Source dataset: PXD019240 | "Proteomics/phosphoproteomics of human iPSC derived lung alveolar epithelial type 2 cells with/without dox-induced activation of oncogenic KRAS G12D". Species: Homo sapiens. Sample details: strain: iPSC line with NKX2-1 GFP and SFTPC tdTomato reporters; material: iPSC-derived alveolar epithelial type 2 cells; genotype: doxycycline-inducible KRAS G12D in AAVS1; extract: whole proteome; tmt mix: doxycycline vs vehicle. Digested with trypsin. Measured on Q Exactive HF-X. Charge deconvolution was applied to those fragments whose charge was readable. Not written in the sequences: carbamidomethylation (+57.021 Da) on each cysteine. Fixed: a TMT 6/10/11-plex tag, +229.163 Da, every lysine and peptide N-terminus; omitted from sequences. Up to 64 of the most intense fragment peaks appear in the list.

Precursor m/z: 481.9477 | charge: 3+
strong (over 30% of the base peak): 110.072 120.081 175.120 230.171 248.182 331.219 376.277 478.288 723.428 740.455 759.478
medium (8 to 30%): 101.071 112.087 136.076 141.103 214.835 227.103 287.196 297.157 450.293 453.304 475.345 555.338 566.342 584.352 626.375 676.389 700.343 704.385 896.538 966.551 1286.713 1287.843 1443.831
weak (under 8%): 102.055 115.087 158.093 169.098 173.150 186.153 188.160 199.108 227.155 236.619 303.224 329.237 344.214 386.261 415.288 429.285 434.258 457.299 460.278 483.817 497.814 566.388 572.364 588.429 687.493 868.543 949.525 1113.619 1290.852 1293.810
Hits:
1. TFPEPAQLRR, 0.99
PTMs: only the fixed ones | Elemental formula: C62[13C]4H107N18[15N]O17 | Monoisotopic mass: 1442.8197 Da | Matched intensity: 60% | Bond coverage: 6 of 9 | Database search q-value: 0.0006 | Source protein: Zinc finger protein 579 (ZNF579, Q8NAF0) | Residues: 108-117 | Organism: Homo sapiens
Marked peaks: whole tag = 230.17, b2 = 478.29, y6 = 740.46, y1 = 175.12, y6-NH3 = 723.43, immonium F = 120.08, b1 = 331.22, b4 = 704.39, precursor = 1443.83, y8 = 966.55, a4 = 676.39, y5-NH3 = 626.38, immonium R-NH3 = 112.09, a2 = 450.29, internal PAQ = 297.16, internal PAQLR = 566.34, immonium Q = 101.07, y4-NH3 = 555.34, internal PA-CO = 141.10, internal PE = 227.10, y1-NH3 = 158.09, internal PE-CO = 199.11, a1 = 303.22, internal PA = 169.10, immonium E = 102.06, b2-H2O = 460.28, b8 = 1113.62, y4 = 572.36, y8-NH3 = 949.53